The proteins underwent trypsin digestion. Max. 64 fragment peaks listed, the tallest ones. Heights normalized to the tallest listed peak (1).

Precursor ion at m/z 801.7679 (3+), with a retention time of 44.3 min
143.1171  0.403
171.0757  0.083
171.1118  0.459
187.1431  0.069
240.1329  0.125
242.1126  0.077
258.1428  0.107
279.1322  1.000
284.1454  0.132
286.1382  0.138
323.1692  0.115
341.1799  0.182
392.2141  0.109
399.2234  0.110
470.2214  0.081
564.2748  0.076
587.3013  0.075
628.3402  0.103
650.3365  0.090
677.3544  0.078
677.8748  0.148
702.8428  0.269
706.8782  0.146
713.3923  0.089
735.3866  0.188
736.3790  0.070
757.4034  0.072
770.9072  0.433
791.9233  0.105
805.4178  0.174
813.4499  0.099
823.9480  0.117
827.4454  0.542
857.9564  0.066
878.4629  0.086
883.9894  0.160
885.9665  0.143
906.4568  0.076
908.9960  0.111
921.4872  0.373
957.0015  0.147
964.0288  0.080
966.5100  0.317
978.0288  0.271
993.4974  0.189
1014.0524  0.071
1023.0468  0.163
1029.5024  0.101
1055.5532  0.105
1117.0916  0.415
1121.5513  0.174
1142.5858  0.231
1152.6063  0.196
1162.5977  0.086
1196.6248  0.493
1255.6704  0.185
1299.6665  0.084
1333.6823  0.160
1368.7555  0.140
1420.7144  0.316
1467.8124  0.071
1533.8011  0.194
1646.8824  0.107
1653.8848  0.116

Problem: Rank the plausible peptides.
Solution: VASTIDAVLLSHPDTLHIGALPY
Reliability: 99%
Lower-ranked matches: none in contention

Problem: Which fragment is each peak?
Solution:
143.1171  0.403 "a2+"
171.0757  0.083 "unknown"
171.1118  0.459 "b2+"
187.1431  0.069 "unknown"
240.1329  0.125 "b3-H2O+"
242.1126  0.077 "unknown"
258.1428  0.107 "b3+"
279.1322  1.000 "y2+"
284.1454  0.132 "unknown"
286.1382  0.138 "int DAV"
323.1692  0.115 "unknown"
341.1799  0.182 "b4-H2O+"
392.2141  0.109 "y3+"
399.2234  0.110 "int IDAV"
470.2214  0.081 "unknown"
564.2748  0.076 "int PDTLH"
587.3013  0.075 "b6+"
628.3402  0.103 "unknown"
650.3365  0.090 "unknown"
677.3544  0.078 "int PDTLHI"
677.8748  0.148 "unknown"
702.8428  0.269 "unknown"
706.8782  0.146 "unknown"
713.3923  0.089 "unknown"
735.3866  0.188 "unknown"
736.3790  0.070 "unknown"
757.4034  0.072 "b8+"
770.9072  0.433 "unknown"
791.9233  0.105 "unknown"
805.4178  0.174 "unknown"
813.4499  0.099 "unknown"
823.9480  0.117 "y15++"
827.4454  0.542 "unknown"
857.9564  0.066 "unknown"
878.4629  0.086 "unknown"
883.9894  0.160 "unknown"
885.9665  0.143 "b17++"
906.4568  0.076 "unknown"
908.9960  0.111 "y17++"
921.4872  0.373 "unknown"
957.0015  0.147 "unknown"
964.0288  0.080 "unknown"
966.5100  0.317 "y18++"
978.0288  0.271 "unknown"
993.4974  0.189 "unknown"
1014.0524  0.071 "y19-H2O++"
1023.0468  0.163 "y19++"
1029.5024  0.101 "unknown"
1055.5532  0.105 "unknown"
1117.0916  0.415 "y21++"
1121.5513  0.174 "unknown"
1142.5858  0.231 "unknown"
1152.6063  0.196 "y22++"
1162.5977  0.086 "unknown"
1196.6248  0.493 "y11+"
1255.6704  0.185 "unknown"
1299.6665  0.084 "unknown"
1333.6823  0.160 "y12+"
1368.7555  0.140 "unknown"
1420.7144  0.316 "y13+"
1467.8124  0.071 "unknown"
1533.8011  0.194 "y14+"
1646.8824  0.107 "y15+"
1653.8848  0.116 "unknown"

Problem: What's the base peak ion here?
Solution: The peak at m/z 279.1322 belongs to y2+, i.e. the last 2 residues (PY), charge 1+.

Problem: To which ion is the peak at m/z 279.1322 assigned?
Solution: The annotation at m/z 279.1322 is y2+, which stands for the last 2 residues (PY), charge 1+.

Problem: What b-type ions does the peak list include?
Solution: b2, b3, b6, b8 and b17.

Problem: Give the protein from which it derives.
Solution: Cleavage and polyadenylation specificity factor subunit 2 (CPSF100, Q9LKF9), residues 51 to 73; the same sequence is also encoded elsewhere (other genes: 3).